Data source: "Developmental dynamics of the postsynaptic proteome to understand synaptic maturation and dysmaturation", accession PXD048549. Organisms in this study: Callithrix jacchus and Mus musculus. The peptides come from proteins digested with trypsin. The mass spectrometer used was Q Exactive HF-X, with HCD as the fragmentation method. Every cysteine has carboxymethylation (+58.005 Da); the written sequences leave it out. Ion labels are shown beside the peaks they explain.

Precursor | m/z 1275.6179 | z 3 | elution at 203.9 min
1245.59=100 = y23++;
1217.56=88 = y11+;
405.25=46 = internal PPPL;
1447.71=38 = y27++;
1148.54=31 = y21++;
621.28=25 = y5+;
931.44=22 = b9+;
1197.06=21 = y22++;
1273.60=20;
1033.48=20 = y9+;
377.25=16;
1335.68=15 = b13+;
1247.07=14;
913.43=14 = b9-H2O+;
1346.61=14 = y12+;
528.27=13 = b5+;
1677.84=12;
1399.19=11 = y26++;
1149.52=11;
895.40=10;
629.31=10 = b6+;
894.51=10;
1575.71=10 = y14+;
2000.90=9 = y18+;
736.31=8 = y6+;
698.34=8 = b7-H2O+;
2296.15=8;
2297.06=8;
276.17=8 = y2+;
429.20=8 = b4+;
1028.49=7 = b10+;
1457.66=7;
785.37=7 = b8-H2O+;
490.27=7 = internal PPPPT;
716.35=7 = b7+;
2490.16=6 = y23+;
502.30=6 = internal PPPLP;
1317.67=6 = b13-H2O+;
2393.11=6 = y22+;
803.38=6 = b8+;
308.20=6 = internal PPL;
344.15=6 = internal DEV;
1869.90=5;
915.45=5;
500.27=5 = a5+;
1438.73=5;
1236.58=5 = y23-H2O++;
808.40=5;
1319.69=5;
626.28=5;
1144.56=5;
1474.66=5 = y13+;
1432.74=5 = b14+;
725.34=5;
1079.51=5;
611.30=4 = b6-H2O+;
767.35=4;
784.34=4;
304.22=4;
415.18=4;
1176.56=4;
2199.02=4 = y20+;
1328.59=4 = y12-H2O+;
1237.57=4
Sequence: ALDEVTSSQPPPLPPPPTPAQETQEPSPSLDSEETR (prob. 99%)
Chemical formula: C164H258N42O63 | Calculated monoisotopic mass: 3823.8276 Da | Error: +1.1 ppm | Backbone bonds with an ion: 20 of 35 | Protein match: Drebrin (DBN1, F7EHJ6) | Residues: 401-436 | Protein's organism: Callithrix jacchus | Measured neutral mass: 3823.832 Da | Residues whose order the peaks leave open: A1-E4, P11-L13, P17-T18, P19-E22, P26-S27, P28-L30, S32-E34, T35-R36